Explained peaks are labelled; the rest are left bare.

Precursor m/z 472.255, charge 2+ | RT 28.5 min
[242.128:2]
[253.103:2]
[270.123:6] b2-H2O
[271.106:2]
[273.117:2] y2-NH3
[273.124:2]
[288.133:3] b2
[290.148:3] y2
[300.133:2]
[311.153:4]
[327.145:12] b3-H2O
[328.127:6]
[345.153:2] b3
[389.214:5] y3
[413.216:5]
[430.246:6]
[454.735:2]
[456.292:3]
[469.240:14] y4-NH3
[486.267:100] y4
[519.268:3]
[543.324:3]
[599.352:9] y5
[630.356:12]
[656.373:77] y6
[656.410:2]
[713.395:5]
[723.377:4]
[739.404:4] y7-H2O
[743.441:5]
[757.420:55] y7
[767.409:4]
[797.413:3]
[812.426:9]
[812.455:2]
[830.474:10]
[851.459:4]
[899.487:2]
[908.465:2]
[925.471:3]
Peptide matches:
1. WTGIPVDR (confidence 0.99)
Modified residues: none
Elemental formula: C43H66N12O12
Probably co-isolated: ISISSPIAR, charge 2, m/z 472.28; its peaks: y4 (456.292); y5 (543.324); y6 (630.356); y7 (743.441); y8 (830.474)

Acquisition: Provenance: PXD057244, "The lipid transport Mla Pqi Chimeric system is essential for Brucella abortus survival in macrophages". This one is from Brucella abortus. Sample conditions: material: cell lysate; extract: Strep-tag affinity pull-down of MpcA (MagStrep XT beads). The digestion used trypsin. The peptides were measured on timsTOF Pro.